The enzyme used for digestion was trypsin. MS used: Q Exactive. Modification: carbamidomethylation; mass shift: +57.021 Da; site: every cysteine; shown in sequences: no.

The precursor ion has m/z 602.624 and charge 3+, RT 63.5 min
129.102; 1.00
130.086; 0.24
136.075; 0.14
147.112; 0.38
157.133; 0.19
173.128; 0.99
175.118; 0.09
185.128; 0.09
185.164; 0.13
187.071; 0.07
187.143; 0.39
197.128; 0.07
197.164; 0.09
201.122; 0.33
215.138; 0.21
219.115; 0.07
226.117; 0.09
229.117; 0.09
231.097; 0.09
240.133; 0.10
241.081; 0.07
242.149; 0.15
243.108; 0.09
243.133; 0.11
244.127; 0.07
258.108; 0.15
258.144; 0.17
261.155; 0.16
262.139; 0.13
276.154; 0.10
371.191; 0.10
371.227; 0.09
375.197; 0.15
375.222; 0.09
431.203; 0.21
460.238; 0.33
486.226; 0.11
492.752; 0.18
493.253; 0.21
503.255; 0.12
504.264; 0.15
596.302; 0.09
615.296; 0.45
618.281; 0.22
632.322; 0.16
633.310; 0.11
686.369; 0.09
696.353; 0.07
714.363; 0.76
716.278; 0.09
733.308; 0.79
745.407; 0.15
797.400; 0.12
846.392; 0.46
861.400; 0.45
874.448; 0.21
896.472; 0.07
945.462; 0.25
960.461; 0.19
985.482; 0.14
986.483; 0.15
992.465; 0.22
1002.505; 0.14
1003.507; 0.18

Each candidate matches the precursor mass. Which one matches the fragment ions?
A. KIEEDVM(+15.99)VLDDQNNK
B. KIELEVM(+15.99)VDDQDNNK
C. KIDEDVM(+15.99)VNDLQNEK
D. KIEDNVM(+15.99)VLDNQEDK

Candidate A. How many b and y ions match? 14 for A, 6 for B, 2 for C and 8 for D.

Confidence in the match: very strong, 98%
Annotation: y1 = 147.112 | y2 = 261.155 | y3 = 375.197 | y4 = 503.255 | y5 = 618.281 | y6 = 733.308 | y7 = 846.392 | y8 = 945.462 | b3 = 371.227 | b5 = 615.296 | b6 = 714.363 | b7 = 861.400 | b7^2 = 431.203 | b8 = 960.461 | y1-H2O = 129.102 | y1-NH3 = 130.086 | y2-NH3 = 244.127 | y4-NH3 = 486.226 | y6-NH3 = 716.278 | b6-H2O = 696.353 | b7-CH4SO = 797.400 | b8-CH4SO = 896.472 | a6 = 686.369
Probable second peptide in the scan: SLQEIQELDK (2+), giving b2 = 201.122 | y2 = 262.139 | y3 = 375.222 | y4 = 504.264 | y5 = 632.322 | y6 = 745.407 | y7 = 874.448 | y8 = 1002.505